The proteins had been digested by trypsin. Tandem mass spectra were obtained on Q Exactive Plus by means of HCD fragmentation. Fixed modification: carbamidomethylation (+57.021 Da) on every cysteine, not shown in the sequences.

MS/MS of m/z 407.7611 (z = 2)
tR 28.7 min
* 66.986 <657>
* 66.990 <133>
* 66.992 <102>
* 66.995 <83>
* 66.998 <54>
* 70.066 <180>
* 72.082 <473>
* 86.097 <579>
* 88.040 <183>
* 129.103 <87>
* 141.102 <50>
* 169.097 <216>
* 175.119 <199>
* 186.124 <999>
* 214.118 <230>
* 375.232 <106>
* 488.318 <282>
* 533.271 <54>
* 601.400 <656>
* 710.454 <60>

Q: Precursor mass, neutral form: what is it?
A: 813.508 Da, which is the difference m/z − 1.00728 multiplied by 2.

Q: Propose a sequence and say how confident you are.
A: NVILTVR, 0.99

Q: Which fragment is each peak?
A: 175.119 y1, 375.232 y3, 488.318 y4, 601.400 y5, 214.118 b2, 186.124 a2, 72.082 imm(V), 86.097 imm(L/I)

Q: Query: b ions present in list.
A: b2.

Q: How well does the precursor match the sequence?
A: The theoretical value, m/z 407.7609, yields a relative error of +0.5 ppm.

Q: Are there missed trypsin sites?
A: None were missed.

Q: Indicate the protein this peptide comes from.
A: Probable potassium transport system protein Kup (kup, B8GXM1), residues 548 to 554.